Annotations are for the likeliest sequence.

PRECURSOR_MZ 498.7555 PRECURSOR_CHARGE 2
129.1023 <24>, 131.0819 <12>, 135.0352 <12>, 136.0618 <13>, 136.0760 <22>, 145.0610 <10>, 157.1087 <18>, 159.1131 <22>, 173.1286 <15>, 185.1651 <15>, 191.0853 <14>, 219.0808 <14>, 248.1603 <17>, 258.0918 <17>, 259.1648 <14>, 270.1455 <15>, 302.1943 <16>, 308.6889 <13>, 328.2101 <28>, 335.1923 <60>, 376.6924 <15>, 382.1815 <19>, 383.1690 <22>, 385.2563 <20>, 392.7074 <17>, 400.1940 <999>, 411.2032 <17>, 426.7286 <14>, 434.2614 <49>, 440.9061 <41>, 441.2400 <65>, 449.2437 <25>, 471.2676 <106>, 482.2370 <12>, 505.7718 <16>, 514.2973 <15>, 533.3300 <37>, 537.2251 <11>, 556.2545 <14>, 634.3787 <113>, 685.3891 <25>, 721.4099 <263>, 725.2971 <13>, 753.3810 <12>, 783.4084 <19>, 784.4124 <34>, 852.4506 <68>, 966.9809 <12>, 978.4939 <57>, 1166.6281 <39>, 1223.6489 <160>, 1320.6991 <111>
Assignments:
y2 +TK: 248.1603
y3 +S: 335.1923
y4 +V: 434.2614
y5 +V: 533.3300
y6 +T: 634.3787
y7 +S: 721.4099
y8 +M: 852.4506
y8(2+): 426.7286
b2 +GS: 145.0610
y1-H2O: 129.1023
y6-H2O(2+): 308.6889
b3-H2O: 258.0918
Proposed peptide: GSMSTVVSTK
Conf.: 0.99
Theoretical neutral mass: 995.4957 Da | Precursor mass error: +0.7 ppm | Intensity explained: 24% | Bonds covered: 7 of 9 | Taxon: Homo sapiens | Measured neutral mass: 995.496 Da

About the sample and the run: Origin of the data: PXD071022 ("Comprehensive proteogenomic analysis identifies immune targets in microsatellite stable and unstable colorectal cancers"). This one is from Homo sapiens. Recorded for this sample: material: primary tumor tissue (colon); clinical group: gastrointestinal stromal tumor; extract: HLA class I peptides (W6/32 immunoprecipitation). The samples were not digested with a protease. Measured on Orbitrap Ascend.